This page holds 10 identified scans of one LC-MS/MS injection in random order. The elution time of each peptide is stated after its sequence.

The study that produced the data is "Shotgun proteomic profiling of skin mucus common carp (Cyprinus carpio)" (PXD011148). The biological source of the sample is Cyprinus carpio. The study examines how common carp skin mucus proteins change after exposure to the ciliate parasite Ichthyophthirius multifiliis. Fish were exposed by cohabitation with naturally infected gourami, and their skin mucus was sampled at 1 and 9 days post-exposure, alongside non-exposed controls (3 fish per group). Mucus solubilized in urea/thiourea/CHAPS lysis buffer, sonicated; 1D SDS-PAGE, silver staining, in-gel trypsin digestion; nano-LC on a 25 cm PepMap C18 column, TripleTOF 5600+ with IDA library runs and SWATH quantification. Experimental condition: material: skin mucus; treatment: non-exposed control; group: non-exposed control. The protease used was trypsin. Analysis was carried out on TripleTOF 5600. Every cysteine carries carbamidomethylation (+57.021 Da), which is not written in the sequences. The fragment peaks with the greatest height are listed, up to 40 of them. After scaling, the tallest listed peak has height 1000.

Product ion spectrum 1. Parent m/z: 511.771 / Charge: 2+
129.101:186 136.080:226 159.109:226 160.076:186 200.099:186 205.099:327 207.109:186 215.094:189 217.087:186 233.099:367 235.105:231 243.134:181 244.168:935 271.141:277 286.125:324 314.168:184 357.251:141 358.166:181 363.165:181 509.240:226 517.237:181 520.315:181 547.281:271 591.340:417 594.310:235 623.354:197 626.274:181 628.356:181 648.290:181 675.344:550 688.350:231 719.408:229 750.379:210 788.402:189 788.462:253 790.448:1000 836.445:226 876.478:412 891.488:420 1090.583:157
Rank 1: MTAQAYIPK (0.99)
Peak labels:
| m/z | ion |
|---|---|
| 244.17 | y2 |
| 357.25 | y3 |
| 520.32 | y4 |
| 591.34 | y5 |
| 719.41 | y6 |
| 790.45 | y7 |
| 891.49 | y8 |
| 233.10 | b2 |
| 129.10 | y1-H2O |
| 286.13 | b3-H2O |
| 648.29 | b6-H2O |
| 205.10 | a2 |
| 271.14 | internal AQA |
| 363.17 | internal QAY |
RT (min): 25.5

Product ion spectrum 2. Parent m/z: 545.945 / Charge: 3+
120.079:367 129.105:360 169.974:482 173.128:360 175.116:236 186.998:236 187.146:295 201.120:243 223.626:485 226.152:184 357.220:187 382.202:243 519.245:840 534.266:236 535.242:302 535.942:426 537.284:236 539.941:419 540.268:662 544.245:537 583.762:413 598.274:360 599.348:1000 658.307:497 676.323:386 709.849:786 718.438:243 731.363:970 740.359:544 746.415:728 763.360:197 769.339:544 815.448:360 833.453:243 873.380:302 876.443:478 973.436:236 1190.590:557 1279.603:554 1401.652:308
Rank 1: SIRLEFSQNDRDR (0.99)
Peak labels:
| m/z | ion |
|---|---|
| 175.12 | y1 |
| 223.63 | y3(2+) |
| 519.25 | y8(2+) |
| 583.76 | y9(2+) |
| 1279.60 | y10 |
| 201.12 | b2 |
| 357.22 | b3 |
| 599.35 | b5 |
| 746.42 | b6 |
| 833.45 | b7 |
| 1190.59 | b10 |
| 731.36 | b12(2+) |
| 544.25 | y4-NH3 |
| 873.38 | y7-NH3 |
| 709.85 | y11-NH3(2+) |
| 815.45 | b7-H2O |
| 173.13 | a2 |
| 539.94 | parent-H2O(3+) |
| 540.27 | parent-NH3(3+) |
| 120.08 | imm(F) |
RT (min): 20.9

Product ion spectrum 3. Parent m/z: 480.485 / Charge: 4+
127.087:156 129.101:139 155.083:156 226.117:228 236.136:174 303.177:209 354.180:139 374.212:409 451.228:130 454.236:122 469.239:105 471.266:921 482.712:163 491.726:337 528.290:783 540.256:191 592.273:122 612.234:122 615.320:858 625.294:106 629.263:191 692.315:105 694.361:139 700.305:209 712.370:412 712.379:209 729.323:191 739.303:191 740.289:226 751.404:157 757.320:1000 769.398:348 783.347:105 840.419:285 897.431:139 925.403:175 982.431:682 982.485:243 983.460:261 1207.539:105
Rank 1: NGDRGEAGPAGPAGPSGPAGAR (0.99)
Peak labels:
| m/z | ion |
|---|---|
| 303.18 | y3 |
| 374.21 | y4 |
| 471.27 | y5 |
| 236.14 | y5(2+) |
| 528.29 | y6 |
| 615.32 | y7 |
| 712.37 | y8 |
| 769.40 | y9 |
| 840.42 | y10 |
| 469.24 | y11(2+) |
| 629.26 | b6 |
| 700.31 | b7 |
| 757.32 | b8 |
| 925.40 | b10 |
| 982.43 | b11 |
| 491.73 | b11(2+) |
| 540.26 | b12(2+) |
| 1207.54 | b14 |
| 454.24 | y5-NH3 |
| 694.36 | y8-H2O |
| 612.23 | b6-NH3 |
| 739.30 | b8-H2O |
| 740.29 | b8-NH3 |
| 482.71 | b11-H2O(2+) |
| 729.32 | a8 |
| 226.12 | internal AGP |
| 451.23 | internal PAGPAG |
RT (min): 12.3

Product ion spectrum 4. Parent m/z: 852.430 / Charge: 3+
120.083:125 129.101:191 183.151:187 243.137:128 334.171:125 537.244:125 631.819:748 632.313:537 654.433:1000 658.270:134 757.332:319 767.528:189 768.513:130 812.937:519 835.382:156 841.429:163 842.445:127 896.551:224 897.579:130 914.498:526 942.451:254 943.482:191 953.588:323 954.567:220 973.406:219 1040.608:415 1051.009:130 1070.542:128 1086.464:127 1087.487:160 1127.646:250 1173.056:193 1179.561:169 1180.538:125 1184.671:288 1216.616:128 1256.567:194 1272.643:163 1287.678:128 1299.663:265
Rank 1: NSFGHDVSELGLDGSSGELPLVGIR (0.99)
Peak labels:
| m/z | ion |
|---|---|
| 654.43 | y6 |
| 767.53 | y7 |
| 896.55 | y8 |
| 953.59 | y9 |
| 1040.61 | y10 |
| 1127.65 | y11 |
| 1184.67 | y12 |
| 658.27 | b6 |
| 757.33 | b7 |
| 973.41 | b9 |
| 1086.46 | b10 |
| 1256.57 | b12 |
| 120.08 | imm(F) |
RT (min): 81.5

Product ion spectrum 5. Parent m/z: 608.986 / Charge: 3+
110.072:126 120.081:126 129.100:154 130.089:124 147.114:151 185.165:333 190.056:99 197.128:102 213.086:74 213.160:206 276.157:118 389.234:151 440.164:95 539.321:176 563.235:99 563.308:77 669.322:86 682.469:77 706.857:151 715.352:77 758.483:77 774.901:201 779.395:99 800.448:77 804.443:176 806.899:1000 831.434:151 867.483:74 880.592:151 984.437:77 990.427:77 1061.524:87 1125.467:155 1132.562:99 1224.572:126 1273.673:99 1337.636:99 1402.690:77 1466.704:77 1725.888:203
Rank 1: VLAEIRSEYEM(+15.99)VIEK (0.99)
Peak labels:
| m/z | ion |
|---|---|
| 147.11 | y1 |
| 276.16 | y2 |
| 389.23 | y3 |
| 706.86 | y11(2+) |
| 806.90 | y13(2+) |
| 1725.89 | y14 |
| 213.16 | b2 |
| 1337.64 | b11 |
| 669.32 | b11(2+) |
| 774.90 | y13-CH4SO(2+) |
| 185.17 | a2 |
RT (min): 69.5

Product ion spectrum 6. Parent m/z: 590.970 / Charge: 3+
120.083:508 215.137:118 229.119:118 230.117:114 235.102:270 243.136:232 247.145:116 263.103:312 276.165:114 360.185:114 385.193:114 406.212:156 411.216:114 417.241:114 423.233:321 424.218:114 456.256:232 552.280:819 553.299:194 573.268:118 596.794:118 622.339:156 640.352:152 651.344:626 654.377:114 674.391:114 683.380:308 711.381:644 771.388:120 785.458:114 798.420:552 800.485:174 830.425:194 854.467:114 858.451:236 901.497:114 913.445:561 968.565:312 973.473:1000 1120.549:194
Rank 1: GREIPSAFDFVEFTR (0.90)
Peak labels:
| m/z | ion |
|---|---|
| 276.17 | y2 |
| 423.23 | y3 |
| 552.28 | y4 |
| 651.34 | y5 |
| 798.42 | y6 |
| 913.45 | y7 |
| 456.26 | b4 |
| 553.30 | b5 |
| 640.35 | b6 |
| 711.38 | b7 |
| 858.45 | b8 |
| 973.47 | b9 |
| 1120.55 | b10 |
| 406.21 | y3-NH3 |
| 622.34 | b6-H2O |
| 229.12 | internal VE |
| 243.14 | internal EI |
| 247.15 | internal FV |
| 263.10 | internal FD |
| 120.08 | imm(F) |
RT (min): 72.1

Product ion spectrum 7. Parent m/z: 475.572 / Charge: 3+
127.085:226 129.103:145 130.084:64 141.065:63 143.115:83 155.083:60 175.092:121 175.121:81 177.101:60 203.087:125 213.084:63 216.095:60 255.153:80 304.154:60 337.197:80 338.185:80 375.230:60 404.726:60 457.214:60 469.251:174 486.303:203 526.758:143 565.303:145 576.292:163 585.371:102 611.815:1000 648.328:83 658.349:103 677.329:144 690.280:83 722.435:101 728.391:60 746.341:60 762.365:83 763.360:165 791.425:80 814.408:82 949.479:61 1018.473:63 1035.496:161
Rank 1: AMAVDESRYQVR (0.99)
Peak labels:
| m/z | ion |
|---|---|
| 175.12 | y1 |
| 565.30 | y4 |
| 404.73 | y6(2+) |
| 469.25 | y7(2+) |
| 526.76 | y8(2+) |
| 576.29 | y9(2+) |
| 611.82 | y10(2+) |
| 677.33 | y11(2+) |
| 203.09 | b2 |
| 791.43 | y6-NH3 |
| 1035.50 | y8-NH3 |
| 175.09 | a2 |
RT (min): 18.9

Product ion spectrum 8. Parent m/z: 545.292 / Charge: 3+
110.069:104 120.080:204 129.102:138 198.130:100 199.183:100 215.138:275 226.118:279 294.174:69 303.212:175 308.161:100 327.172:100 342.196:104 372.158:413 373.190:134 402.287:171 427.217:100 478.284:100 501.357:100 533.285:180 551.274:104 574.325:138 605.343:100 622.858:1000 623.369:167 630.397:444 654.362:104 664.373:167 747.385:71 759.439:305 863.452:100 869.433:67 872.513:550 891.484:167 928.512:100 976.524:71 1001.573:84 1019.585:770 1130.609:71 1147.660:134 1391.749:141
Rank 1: EIM(+15.99)PQFLEEVVKR (0.99)
Peak labels:
| m/z | ion |
|---|---|
| 303.21 | y2 |
| 402.29 | y3 |
| 501.36 | y4 |
| 630.40 | y5 |
| 759.44 | y6 |
| 872.51 | y7 |
| 1019.59 | y8 |
| 1147.66 | y9 |
| 574.33 | y9(2+) |
| 622.86 | y10(2+) |
| 1391.75 | y11 |
| 1001.57 | y8-H2O |
| 1130.61 | y9-NH3 |
| 372.16 | b3-H2O |
| 215.14 | a2 |
| 226.12 | internal PQ |
| 373.19 | internal PQF |
| 120.08 | imm(F) |
RT (min): 56.9

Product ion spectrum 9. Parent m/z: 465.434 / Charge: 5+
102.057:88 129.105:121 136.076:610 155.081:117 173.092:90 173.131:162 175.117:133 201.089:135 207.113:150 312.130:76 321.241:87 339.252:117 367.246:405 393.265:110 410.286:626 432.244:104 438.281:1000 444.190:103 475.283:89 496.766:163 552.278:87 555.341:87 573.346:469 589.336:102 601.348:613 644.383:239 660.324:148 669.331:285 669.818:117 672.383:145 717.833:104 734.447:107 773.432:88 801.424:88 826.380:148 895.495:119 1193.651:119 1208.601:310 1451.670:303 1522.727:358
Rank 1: RPLAYAEANESEEEKQFRR (0.99)
Peak labels:
| m/z | ion |
|---|---|
| 175.12 | y1 |
| 734.45 | y5 |
| 432.24 | y6(2+) |
| 496.77 | y7(2+) |
| 1208.60 | y9 |
| 669.33 | y10(2+) |
| 1451.67 | y11 |
| 1522.73 | y12 |
| 826.38 | y13(2+) |
| 367.25 | b3 |
| 438.28 | b4 |
| 601.35 | b5 |
| 672.38 | b6 |
| 801.42 | b7 |
| 552.28 | y8-H2O(2+) |
| 660.32 | y10-H2O(2+) |
| 717.83 | y11-NH3(2+) |
| 339.25 | a3 |
| 410.29 | a4 |
| 573.35 | a5 |
| 644.38 | a6 |
| 773.43 | a7 |
| 136.08 | imm(Y) |
RT (min): 22.6

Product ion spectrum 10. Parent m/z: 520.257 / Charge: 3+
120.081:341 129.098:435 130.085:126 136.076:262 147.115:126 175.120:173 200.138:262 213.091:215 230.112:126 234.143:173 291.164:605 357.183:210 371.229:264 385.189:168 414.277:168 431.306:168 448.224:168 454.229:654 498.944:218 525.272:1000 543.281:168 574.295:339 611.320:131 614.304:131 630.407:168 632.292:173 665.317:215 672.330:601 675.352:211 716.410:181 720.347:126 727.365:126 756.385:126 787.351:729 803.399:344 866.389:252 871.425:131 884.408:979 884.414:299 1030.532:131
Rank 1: AKLTCTPDFAYGSK (0.99)
Peak labels:
| m/z | ion |
|---|---|
| 147.12 | y1 |
| 234.14 | y2 |
| 291.16 | y3 |
| 454.23 | y4 |
| 525.27 | y5 |
| 672.33 | y6 |
| 787.35 | y7 |
| 884.41 | y8 |
| 200.14 | b2 |
| 414.28 | b4 |
| 574.30 | b5 |
| 675.35 | b6 |
| 130.09 | y1-NH3 |
| 866.39 | y8-H2O |
| 120.08 | imm(F) |
| 136.08 | imm(Y) |
RT (min): 28.4